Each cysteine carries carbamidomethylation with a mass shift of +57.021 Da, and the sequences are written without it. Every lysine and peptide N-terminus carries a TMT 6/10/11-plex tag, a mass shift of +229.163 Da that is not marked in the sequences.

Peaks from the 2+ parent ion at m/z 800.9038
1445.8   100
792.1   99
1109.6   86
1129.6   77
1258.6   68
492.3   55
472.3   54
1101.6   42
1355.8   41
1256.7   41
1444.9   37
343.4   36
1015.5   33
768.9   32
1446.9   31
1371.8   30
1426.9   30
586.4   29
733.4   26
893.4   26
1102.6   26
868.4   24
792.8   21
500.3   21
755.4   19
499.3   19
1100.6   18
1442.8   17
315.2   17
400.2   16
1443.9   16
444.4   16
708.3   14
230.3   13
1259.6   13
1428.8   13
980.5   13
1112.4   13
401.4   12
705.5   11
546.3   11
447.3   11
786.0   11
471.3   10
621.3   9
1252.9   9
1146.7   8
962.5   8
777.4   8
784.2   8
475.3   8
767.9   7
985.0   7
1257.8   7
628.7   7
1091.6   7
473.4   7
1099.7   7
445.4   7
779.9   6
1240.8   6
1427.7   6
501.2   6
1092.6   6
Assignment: LENFCSEFVAR - very strong
Modified residues: only the fixed ones | Theoretical neutral mass: 1599.7918 Da | Bonds covered: 9 of 10
Interpreted peaks: p-H2O++ = 792.1, b7 = 1109.6, y9 = 1129.6, y10 = 1258.6, y4 = 492.3, b2 = 472.3, b9 = 1355.8, b8 = 1256.7, b1 = 343.4, y8 = 1015.5, b3 = 586.4, b4 = 733.4, b5 = 893.4, y7 = 868.4, y8-H2O++ = 499.3, a1 = 315.2, a2 = 444.4, y10 isotope = 1259.6, b6 = 980.5, a4 = 705.5, y5 = 621.3, b6-H2O = 962.5, y4-NH3 = 475.3, b8 isotope = 1257.8, b7-H2O = 1091.6, b2 isotope = 473.4

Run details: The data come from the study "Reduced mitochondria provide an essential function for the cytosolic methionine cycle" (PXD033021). The sample was sourced from Paratrimastix pyriformis. Recorded for this sample: material: cells; tmt channels: differential centrifugation subcellular fractions (LOPIT). Cleavage enzyme: trypsin. The instrument in this experiment was Orbitrap Fusion; ions were fragmented by CID. The fragment scans are low resolution (about ±0.5 m/z).